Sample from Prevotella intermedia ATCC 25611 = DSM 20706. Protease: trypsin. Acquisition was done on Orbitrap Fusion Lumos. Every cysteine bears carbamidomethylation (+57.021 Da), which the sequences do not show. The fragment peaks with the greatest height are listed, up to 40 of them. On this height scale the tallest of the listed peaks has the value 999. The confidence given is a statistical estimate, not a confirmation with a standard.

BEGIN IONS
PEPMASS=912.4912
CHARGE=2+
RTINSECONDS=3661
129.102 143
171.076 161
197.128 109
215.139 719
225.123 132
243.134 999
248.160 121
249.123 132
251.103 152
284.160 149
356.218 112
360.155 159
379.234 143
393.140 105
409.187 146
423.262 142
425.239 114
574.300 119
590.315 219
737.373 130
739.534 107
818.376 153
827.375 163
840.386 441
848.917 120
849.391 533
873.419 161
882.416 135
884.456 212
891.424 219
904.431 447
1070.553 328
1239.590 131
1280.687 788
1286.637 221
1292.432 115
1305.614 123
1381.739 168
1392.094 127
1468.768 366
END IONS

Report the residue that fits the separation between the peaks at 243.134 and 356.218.
The residue mass of leucine or isoleucine (L/I) is 113.084, which matches the gap of 113.084.

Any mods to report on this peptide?
None.

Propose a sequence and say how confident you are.
ELISTPISVFFNIDKT
How sure: secure, 99%

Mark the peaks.
215.139 a2, 225.123 b2-H2O, 243.134 b2, 248.160 y2, 356.218 b3, 409.187 FFN internal, 425.239 b4-H2O, 590.315 y5, 884.456 y7, 1070.553 y9, 1280.687 y11, 1381.739 y12, 1468.768 y13

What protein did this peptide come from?
Major outer membrane protein OmpA (PI172_0587, A0AAD1F6L6), residues 286 to 301 (not unique: other genes encoding it, 12).

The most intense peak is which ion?
The m/z 243.134 peak is b2, meaning the first 2 residues (EL), charge 1+.

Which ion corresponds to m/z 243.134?
The peak at m/z 243.134 belongs to b2, i.e. the first 2 residues (EL), charge 1+.

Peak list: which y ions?
y2, y5, y7, y9, y11, y12 and y13.